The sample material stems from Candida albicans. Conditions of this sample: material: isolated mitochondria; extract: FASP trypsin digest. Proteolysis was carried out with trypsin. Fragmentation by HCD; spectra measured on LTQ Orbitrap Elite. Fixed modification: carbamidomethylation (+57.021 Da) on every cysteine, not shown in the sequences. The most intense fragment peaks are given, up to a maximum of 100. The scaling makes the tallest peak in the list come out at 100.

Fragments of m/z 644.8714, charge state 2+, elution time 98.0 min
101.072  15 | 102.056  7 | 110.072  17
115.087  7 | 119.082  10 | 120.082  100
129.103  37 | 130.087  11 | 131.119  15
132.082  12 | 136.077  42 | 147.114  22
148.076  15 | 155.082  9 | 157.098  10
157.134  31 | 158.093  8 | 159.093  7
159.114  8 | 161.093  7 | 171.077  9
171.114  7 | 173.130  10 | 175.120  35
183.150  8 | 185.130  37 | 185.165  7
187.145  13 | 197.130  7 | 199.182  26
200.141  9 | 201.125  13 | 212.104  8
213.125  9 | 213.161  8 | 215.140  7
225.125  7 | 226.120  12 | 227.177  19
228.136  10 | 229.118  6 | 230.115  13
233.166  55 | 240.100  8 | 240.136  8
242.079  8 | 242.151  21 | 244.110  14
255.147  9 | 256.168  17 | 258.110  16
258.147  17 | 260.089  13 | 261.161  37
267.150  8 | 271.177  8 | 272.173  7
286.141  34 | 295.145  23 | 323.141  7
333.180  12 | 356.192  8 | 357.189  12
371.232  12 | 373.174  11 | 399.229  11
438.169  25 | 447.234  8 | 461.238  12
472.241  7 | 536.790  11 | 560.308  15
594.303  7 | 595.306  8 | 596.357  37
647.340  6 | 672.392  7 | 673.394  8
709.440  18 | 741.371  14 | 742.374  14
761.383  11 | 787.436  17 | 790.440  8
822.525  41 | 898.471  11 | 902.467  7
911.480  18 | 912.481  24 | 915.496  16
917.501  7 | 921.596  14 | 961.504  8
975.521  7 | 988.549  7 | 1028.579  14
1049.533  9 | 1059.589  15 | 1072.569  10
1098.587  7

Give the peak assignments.
y1 (147.11), y3 (333.18), y4 (461.24), y5 (560.31), y6 (673.39), y7 (787.44), y8 (915.50), y9 (1028.58), b2 (261.16), y1-H2O (129.10), y1-NH3 (130.09), y2-H2O (258.15), y8-NH3 (898.47), a2 (233.17), int(IQN) (356.19), immonium Q (101.07), immonium E (102.06), immonium F (120.08)

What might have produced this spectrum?
FLIQNIVQGEK
Chance of being right: 0.99
Further peaks fit a co-eluting peptide: TSSVGLFFGAGSR/2 at m/z 643.33, with y1 (175.12), y5 (447.23), y6 (594.30), y7 (741.37), y9 (911.48)